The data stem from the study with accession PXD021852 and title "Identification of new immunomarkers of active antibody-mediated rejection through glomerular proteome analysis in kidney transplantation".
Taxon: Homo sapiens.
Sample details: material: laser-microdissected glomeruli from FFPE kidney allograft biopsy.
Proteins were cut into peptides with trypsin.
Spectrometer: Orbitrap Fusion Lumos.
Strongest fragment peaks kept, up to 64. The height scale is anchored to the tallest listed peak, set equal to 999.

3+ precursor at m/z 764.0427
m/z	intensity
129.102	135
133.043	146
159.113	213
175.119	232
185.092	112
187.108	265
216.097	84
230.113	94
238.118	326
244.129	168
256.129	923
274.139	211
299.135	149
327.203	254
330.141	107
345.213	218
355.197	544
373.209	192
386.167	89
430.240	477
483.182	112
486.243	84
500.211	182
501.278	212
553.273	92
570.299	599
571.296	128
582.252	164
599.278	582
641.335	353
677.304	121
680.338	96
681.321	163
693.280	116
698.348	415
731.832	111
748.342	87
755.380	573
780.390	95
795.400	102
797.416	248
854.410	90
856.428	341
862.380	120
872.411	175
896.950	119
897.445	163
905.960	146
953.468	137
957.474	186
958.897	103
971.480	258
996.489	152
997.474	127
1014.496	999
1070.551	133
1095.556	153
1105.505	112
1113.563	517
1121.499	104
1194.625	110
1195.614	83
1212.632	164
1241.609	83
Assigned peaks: no ion series assigned
Top candidate: no reliable match
Neutral mass: 2289.106 Da